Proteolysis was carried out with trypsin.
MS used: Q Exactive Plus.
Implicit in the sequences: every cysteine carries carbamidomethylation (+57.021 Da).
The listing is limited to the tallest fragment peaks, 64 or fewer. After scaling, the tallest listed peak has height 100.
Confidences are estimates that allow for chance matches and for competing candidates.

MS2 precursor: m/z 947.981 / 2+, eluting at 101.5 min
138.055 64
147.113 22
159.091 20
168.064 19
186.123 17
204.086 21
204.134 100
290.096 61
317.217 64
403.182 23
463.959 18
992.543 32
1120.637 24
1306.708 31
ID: SSDLWGEKPNTSYIIGK (99%)
Modifications: none
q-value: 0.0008
Precursor neutral mass: 1893.947 Da
Order taken from the database: S1-D3, G6-E7, P9-I14
Ions assigned: 204.134 y2 | 317.217 y3 | 290.096 b3 | 992.543 y9 | 1306.708 y12 | 1120.637 y10 | 403.182 b4 | 147.113 y1 | 159.091 Imm-W | 186.123 y2-H2O